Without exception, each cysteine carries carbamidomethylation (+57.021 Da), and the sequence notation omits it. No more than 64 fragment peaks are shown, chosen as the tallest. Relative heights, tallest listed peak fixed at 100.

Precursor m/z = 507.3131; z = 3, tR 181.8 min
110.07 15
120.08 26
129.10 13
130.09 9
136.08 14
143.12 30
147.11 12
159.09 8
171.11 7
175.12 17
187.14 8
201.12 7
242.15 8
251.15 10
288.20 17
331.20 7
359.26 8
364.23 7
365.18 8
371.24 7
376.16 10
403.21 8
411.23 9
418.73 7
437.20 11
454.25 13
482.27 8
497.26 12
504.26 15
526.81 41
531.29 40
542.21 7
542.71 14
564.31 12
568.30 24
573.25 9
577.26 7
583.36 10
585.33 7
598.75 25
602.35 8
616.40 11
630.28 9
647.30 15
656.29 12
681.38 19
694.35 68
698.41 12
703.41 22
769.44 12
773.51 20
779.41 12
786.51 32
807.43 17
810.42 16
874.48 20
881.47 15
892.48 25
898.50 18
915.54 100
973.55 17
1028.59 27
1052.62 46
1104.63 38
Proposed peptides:
- GIALLHEGLGTVLVK, confident
PTMs: none | Formula: C70H122N18O19 | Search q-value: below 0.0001 | Organism: Toxoplasma gondii | Measured neutral mass: 1518.917 Da | Order taken from the database: G1-I2, G8-L9, G10-V12, L13-V14
Fragment matches:
110.07  imm(H)
129.10  y1-H2O
130.09  y1-NH3
143.12  a2
147.11  y1
171.11  b2
242.15  b3
359.26  y3
364.23  internal LLH
526.81  y10++
583.36  y11++
616.40  y6
786.51  y8
915.54  y9
1052.62  y10

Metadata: Species listed for the study: Homo sapiens and Toxoplasma gondii RH. The sample: strain: RH AP2XII-1 mAID / AP2XI-2 mAID; material: infected human foreskin fibroblast cells; genotype: AP2XII-1 and AP2XI-2 conditional double knockdown (auxin-inducible degron); treatment: indole-3-acetic acid (AP2 depletion); time: 48 h; medium: DMEM with 10% fetal bovine serum. Peptides were generated by digestion with trypsin. Source instrument: Q Exactive HF.